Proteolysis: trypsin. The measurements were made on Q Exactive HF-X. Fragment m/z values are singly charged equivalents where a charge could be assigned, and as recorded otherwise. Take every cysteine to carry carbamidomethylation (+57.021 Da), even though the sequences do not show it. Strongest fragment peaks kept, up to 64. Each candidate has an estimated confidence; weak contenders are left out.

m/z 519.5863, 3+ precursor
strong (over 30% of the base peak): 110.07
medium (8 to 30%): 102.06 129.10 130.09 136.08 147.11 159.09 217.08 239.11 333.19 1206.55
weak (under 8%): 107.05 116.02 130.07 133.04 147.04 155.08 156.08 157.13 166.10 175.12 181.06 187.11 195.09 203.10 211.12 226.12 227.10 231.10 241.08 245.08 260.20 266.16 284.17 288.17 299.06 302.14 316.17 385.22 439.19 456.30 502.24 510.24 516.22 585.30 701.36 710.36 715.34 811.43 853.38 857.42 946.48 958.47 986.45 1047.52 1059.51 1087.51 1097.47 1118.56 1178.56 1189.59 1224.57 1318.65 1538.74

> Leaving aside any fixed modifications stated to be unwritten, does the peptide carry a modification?
Nope.

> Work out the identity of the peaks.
{"imm E": 102.06, "imm H": 110.07, "y1-H2O": 129.10, "y1-NH3": 130.09, "y1": 147.11, "imm W": 159.09, "internal-TE-CO": 203.10, "a2": 211.12, "internal-TE": 231.10, "b2": 239.11, "internal-TEA": 302.14, "y2-NH3": 316.17, "y2": 333.19, "b4": 439.19, "y6-H2O": 857.42, "y7": 946.48, "y8": 1047.52, "y9": 1118.56, "y10": 1189.59, "b11-H2O": 1206.55, "b11": 1224.57, "y11": 1318.65}

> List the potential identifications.
HTEAATAQREEWK (very high, 99%)

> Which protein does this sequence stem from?
Heterogeneous nuclear ribonucleoprotein D0 (Hnrnpd, Q9JJ54), residues 84 to 96.

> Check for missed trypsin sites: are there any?
The sequence shows 1: after R9.

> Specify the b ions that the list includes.
b2, b4 and b11.

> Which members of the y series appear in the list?
y1, y2, y7, y8, y9, y10 and y11.